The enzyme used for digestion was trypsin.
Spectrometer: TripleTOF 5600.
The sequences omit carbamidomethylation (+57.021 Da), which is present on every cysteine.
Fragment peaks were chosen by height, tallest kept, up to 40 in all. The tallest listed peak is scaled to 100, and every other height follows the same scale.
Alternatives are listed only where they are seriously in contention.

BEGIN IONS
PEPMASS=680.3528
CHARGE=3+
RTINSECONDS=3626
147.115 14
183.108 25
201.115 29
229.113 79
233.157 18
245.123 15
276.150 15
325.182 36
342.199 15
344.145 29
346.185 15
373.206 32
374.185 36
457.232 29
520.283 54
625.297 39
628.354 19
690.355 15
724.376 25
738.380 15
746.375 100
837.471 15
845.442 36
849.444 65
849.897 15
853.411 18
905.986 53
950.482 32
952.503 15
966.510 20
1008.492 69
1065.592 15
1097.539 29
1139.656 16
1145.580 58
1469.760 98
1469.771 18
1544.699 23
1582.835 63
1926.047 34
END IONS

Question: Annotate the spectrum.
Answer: y1 +K = 147.115, y2 +E = 276.150, y3 +P = 373.206, y4 +F = 520.283, y6 +PE = 746.375, y7 +V = 845.442, y8 +Y = 1008.492, y9 +H = 1145.580, y12 +PVQ = 1469.760, y13 +L = 1582.835, y14++ +D = 849.444, y15++ +L = 905.986, b3 +LDL = 342.199, b4 +D = 457.232, int(DLD) = 344.145

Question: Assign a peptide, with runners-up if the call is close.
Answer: LDLDLPVQHYVPEFPEK (99%)